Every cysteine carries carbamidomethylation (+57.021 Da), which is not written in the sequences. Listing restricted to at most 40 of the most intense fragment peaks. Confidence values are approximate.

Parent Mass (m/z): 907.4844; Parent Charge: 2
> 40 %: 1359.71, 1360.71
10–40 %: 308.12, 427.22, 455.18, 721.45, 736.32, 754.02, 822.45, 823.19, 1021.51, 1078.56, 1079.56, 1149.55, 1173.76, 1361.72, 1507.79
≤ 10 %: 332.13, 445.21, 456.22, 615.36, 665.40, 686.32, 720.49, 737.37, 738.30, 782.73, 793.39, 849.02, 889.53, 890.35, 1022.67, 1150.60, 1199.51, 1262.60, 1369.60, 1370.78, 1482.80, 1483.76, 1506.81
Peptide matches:
1. IGHFPLAGN(deam)GYAGIIGQK (good, 95%)
PTMs: deamidation on N9
Molecular formula: C84H128N22O23
Explained intensity: 83%
Bonds covered: 11 of 17
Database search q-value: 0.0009
Source protein: Dihydrolipoyl dehydrogenase (HNR31_001962, A0A7V9Z748)
Position in protein: 379-396
Species: Thermaerobacillus caldiproteolyticus
Identified fragments:
b3	308.12
y3	332.13
a4 or y4-H2O	427.22
y4	445.21
b4	455.18
b4 iso1	456.22
y6	615.36
b6	665.40
y7	686.32
b7	736.32
b7 iso1	737.37
y15²⁺	754.02
b8	793.39
y16²⁺	822.45
y9-NH3	889.53
b9-H2O	890.35
y10	1021.51
y10 iso1	1022.67
y11	1078.56
y11 iso1	1079.56
y12	1149.55
y12 iso1	1150.60
b12	1199.51
y13	1262.60
y14	1359.71
y14 iso1	1360.71
b14	1369.60
b14 iso1	1370.78
b15	1482.80
b15 iso1	1483.76
y15	1506.81
y15 iso1	1507.79

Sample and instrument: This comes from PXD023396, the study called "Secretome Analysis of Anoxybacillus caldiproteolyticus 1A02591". The origin of the sample is Thermaerobacillus caldiproteolyticus. Sample conditions: strain: 1A02591; material: culture supernatant (secretome); medium: casein medium (0.3% casein, 0.2% yeast extract, artificial seawater, pH 7.5); time: 12 h growth at 55°C; extract: TCA/acetone precipitated proteins, trypsin digest; genome: JAEILW000000000. Proteins were digested with trypsin. Fragment spectra were generated by CID and measured on LTQ Orbitrap Elite. Fragment tolerance: 0.5 m/z.